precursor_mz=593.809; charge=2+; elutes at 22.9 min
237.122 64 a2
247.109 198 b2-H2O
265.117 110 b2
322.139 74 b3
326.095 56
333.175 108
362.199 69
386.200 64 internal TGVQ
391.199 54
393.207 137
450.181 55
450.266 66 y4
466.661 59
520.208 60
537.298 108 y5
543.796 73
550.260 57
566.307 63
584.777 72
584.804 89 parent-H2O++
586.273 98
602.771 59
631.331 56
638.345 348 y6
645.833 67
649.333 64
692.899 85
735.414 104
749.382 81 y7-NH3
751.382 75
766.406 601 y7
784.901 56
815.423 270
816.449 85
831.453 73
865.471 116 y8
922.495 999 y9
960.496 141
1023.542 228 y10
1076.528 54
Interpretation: YTGVQTSGFVK
How sure: firm, 99%
Other possibilities: -
Modified residues: none
Calculated monoisotopic mass: 1185.6030 Da
Share of listed intensity explained: 59%
Bond coverage: 7 of 10
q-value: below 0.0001
Measured neutral mass: 1185.603 Da
Order taken from the database: G8-K11

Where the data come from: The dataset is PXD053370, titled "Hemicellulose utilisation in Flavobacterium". In terms of species, the sample is from Flavobacterium sp. F52. Cultures harvested at mid-late growth, lysed by boiling in LDS buffer, single SDS-PAGE gel band excised, reduced/alkylated, trypsin digested; nanoLC-ESI-MS/MS on Orbitrap Fusion, 60 min gradient, 25 cm column; MaxQuant LFQ. Conditions of this sample: material: whole cells; medium: minimal A medium with glucose. The digest was prepared with trypsin. Spectrometer: Orbitrap Fusion.